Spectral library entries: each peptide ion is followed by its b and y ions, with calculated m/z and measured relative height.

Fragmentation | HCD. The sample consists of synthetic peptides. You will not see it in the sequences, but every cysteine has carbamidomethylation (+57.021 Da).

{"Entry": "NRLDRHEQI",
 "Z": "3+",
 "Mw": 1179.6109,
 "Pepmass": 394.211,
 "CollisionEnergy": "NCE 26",
 "data": [[525.265, 100, "b8++"], [461.236, 84, "b7++"], [396.715, 53, "b6++"], [526.262, 28, "y4"], [132.102, 16, "y1"], [499.262, 13, "b4"], [389.203, 13, "y3"], [328.185, 11, "b5++"], [655.363, 9, "b5"], [341.685, 2, "y5++"], [260.160, 2, "y2"], [271.151, 1, "b2"]]}

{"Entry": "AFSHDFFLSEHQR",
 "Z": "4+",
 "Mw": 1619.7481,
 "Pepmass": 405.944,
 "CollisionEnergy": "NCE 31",
 "data": [[656.311, 100, "y5"], [440.236, 53, "y3"], [569.279, 35, "y4"], [769.395, 35, "y6"], [303.178, 32, "y2"], [220.622, 26, "y3++"], [328.659, 25, "y5++"], [175.119, 25, "y1"], [439.211, 15, "y10+++"], [385.201, 14, "y6++"], [916.464, 11, "y7"], [658.313, 11, "y10++"], [589.783, 7, "y9++"], [468.221, 7, "y11+++"], [458.735, 6, "y7++"], [1178.559, 6, "y9"], [1063.532, 5, "y8"], [219.113, 3, "b2"], [285.143, 3, "y4++"]]}

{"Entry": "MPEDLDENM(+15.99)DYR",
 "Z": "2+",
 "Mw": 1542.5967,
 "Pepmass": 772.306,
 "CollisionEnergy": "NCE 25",
 "data": [[706.785, 100, "y11++"], [338.182, 33, "y2"], [958.357, 28, "y7"], [1186.468, 19, "y9"], [1315.511, 18, "y10"], [1206.429, 14, "b10"], [843.330, 14, "y6"], [1071.441, 13, "y8"], [473.170, 13, "b4"], [358.143, 12, "b3"], [714.288, 11, "y5"], [1412.563, 10, "y11"], [586.254, 9, "b5"], [701.281, 8, "b6"], [229.101, 6, "b2"], [453.209, 4, "y3"], [830.324, 4, "b7"], [175.119, 3, "y1"], [658.259, 3, "y10++"], [600.245, 3, "y4"], [944.367, 2, "b8"], [536.224, 1, "y8++"], [1091.402, 1, "b9"]]}